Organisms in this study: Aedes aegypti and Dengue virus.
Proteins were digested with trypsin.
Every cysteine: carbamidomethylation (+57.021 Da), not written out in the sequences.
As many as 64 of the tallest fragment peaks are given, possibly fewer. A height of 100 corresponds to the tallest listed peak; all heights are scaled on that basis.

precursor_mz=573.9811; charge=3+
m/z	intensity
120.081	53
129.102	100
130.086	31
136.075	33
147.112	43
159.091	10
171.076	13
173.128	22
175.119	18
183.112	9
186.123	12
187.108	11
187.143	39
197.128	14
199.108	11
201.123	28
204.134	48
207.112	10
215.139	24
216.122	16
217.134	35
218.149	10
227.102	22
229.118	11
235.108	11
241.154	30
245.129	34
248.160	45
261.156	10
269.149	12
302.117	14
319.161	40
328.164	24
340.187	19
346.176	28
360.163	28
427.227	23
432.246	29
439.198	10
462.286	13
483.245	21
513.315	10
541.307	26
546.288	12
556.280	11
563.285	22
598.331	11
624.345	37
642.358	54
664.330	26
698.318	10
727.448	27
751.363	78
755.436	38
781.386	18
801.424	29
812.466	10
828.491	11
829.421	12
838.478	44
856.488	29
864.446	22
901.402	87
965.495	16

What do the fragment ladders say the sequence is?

For precursor m/z 573.9811 and charge 3+: neutral mass 1718.921 Da.

y ions: C-terminus first, starting mass water plus a proton (19.018):
y1 147.112: +128.094 = K
y2 204.134: +57.022 = G
y3 319.161: +115.027 = D
y4 432.246: +113.085 = L/I
y5 563.285: +131.039 = M
y6 664.330: +101.045 = T
y7 751.363: +87.033 = S
y8 864.446: +113.083 = L/I
y9 965.495: +101.049 = T
MH+ minus the last y ion: 754.43 = residues left unassigned

b ladder, read from the N-terminal end, beginning with a proton (1.007):
b(n) 541.307: +540.300 = residues left unassigned
b(n) 642.358: +101.051 = T
b(n) 755.436: +113.078 = L/I
b(n) 856.488: +101.052 = T

Sequence with mass gaps: {540.300}TLTLSTMLDGK. I and L are not distinguished.

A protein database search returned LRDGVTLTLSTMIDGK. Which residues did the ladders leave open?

540.300: LRDGV, 540.302 by calculation
Total: 1718.924 Da calculated, 1718.921 Da from the precursor.

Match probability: 0.99
Marked peaks:
- 129.102: y1-H2O
- 130.086: y1-NH3
- 147.112: y1
- 186.123: y2-H2O
- 187.108: y2-NH3
- 204.134: y2
- 319.161: y3
- 346.176: int(TMI)
- 432.246: y4
- 513.315: a5
- 541.307: b5
- 563.285: y5
- 624.345: b6-H2O
- 642.358: b6
- 664.330: y6
- 727.448: a7
- 751.363: y7
- 755.436: b7
- 828.491: a8
- 838.478: b8-H2O
- 856.488: b8
- 864.446: y8
- 965.495: y9